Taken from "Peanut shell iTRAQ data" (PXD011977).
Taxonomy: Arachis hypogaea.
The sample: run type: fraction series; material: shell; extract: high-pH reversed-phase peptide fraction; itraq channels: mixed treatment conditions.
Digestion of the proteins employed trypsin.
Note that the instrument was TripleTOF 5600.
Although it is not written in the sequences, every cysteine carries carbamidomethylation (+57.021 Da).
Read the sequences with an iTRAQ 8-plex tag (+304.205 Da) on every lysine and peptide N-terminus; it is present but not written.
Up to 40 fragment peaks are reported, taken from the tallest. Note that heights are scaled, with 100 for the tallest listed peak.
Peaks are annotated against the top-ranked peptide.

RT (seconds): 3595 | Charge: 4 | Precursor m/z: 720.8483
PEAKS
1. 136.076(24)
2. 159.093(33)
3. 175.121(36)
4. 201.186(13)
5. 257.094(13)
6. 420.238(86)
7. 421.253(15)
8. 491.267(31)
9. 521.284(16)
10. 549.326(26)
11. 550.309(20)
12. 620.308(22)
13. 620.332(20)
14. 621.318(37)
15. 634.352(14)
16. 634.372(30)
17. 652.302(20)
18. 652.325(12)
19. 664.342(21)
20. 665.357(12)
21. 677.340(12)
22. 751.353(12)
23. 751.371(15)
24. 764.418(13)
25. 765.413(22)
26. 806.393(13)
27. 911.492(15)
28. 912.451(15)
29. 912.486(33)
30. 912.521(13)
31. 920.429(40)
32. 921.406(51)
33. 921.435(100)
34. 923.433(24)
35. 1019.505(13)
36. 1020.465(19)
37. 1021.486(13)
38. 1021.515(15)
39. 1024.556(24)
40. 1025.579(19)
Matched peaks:
| m/z | ion |
|---|---|
| 136.076 | immonium Y |
| 159.093 | immonium W |
| 175.121 | y1+ |
| 420.238 | b1+ |
| 521.284 | b2+ |
| 634.372 | b3+ |
| 652.302 | y5+ |
| 751.371 | y6+ |
Peptide candidates:
1. DTLPSWLTEEDLDYFVSNFER (confidence 90%)
Chemical formula: C124[13C]7H190N29[15N]O43
Mass error: -5.8 ppm
Share of listed intensity explained: 27%
Bond coverage: 6 of 20
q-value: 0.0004
From protein: soluble epoxide hydrolase (Ahy_A06g027358, A0A445CND5)
Position in protein: 200-220
Precursor neutral mass: 2879.364 Da
Stretches of unproven order: P4-F15, S17-E20